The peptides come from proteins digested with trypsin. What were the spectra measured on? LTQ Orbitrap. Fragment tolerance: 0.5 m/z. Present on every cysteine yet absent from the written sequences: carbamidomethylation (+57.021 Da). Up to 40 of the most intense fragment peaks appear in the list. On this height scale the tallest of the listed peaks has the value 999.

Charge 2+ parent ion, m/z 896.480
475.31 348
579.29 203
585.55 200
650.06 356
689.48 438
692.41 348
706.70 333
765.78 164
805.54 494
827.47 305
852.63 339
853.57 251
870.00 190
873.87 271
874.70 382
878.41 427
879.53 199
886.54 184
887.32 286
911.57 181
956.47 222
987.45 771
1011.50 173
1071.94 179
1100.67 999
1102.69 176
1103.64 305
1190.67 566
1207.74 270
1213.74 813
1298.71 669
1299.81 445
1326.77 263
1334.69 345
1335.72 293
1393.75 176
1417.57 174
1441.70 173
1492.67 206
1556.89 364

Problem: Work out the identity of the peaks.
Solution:
585.55  y5
827.47  y7
987.45  y8
1100.67  y9
1213.74  y10
1326.77  y11
1441.70  y12
1556.89  y13
579.29  b5
692.41  b6
805.54  b7
1207.74  b10
1393.75  b12
1492.67  b13
1190.67  b10-NH3
887.32  prec-H2O 2+

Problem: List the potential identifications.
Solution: TK[Label:13C(6)]DDIIICEIGEVFK[Label:13C(6)]
Confidence: almost certain

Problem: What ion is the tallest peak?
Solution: m/z 1100.67 corresponds to y9, i.e. the last 9 residues (ICEIGEVFK), charge 1+.

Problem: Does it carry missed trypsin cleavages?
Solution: No missed cleavages.

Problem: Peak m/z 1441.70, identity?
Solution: The m/z 1441.70 peak is y12, meaning the last 12 residues (DIIICEIGEVFK), charge 1+.

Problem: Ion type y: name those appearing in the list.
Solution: y5, y7, y8, y9, y10, y11, y12 and y13.